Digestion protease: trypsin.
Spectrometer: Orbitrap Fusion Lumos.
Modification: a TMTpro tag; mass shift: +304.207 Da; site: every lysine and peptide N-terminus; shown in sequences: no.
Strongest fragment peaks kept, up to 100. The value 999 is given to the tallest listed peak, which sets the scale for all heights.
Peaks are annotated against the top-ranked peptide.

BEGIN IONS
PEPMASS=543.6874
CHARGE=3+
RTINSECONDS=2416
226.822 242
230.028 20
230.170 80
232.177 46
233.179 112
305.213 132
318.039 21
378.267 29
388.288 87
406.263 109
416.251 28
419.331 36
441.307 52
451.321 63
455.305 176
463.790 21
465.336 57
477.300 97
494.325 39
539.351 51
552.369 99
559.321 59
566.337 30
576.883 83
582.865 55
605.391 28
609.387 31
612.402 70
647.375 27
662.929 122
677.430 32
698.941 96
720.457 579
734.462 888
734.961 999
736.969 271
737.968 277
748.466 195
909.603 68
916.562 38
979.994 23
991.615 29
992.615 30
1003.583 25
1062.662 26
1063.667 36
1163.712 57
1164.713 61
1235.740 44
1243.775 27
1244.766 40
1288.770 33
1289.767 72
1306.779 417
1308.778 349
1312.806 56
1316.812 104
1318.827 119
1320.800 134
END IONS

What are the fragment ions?
mz,ion
451.32,y1
720.46,y4
576.88,y5(2+)
612.40,y6(2+)
406.26,b1
477.30,b2
909.60,b3
455.31,b3(2+)
378.27,a1
305.21,tag ion

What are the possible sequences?
- TAKTAPK | probable